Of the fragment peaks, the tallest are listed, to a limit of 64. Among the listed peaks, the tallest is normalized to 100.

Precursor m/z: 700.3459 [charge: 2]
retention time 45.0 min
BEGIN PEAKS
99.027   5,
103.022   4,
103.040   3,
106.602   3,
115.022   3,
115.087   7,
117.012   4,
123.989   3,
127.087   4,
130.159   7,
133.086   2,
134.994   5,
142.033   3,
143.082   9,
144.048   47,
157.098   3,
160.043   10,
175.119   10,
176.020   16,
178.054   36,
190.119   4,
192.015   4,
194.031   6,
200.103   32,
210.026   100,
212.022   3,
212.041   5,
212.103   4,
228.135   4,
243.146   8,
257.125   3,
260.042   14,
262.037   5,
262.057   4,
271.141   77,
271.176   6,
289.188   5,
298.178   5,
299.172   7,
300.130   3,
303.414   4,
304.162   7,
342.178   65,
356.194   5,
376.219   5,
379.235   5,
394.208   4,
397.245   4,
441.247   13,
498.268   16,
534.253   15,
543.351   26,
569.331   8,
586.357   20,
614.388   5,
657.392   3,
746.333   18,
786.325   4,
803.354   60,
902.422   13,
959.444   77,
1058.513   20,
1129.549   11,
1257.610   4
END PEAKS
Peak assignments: a1 at 115.09; b1 at 143.08; int VG at 157.10; y1 at 175.12; b2 at 200.10; int AVG at 228.14; a3 at 243.15; b3 at 271.14; int GAAV at 299.17; y2 at 304.16; b4 at 342.18; b5 at 441.25; b6 at 498.27; y4 at 534.25; y6 at 746.33; y7-NH3 at 786.33; y7 at 803.35; y8 at 902.42; y9 at 959.44; y10 at 1058.51; y11 at 1129.55; y13 at 1257.61
Proposed sequence: (carb)-VGAAVGVGPDTEER
Probability: 0.90
Other contenders: nothing close
PTMs: carbamylation on the N-terminus
Calculated monoisotopic mass: 1398.6739 Da
Mass error: +2.4 ppm
Backbone bonds with an ion: 11 of 13
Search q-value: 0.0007
Protein: Inosine-5'-monophosphate dehydrogenase (guaB, A0A0S4KYN7)
Residues: 219-232

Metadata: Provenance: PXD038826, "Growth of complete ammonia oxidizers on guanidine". Sample organism: Candidatus Nitrospira inopinata. The protease here was trypsin. Instrument and fragmentation method: Q Exactive HF, HCD.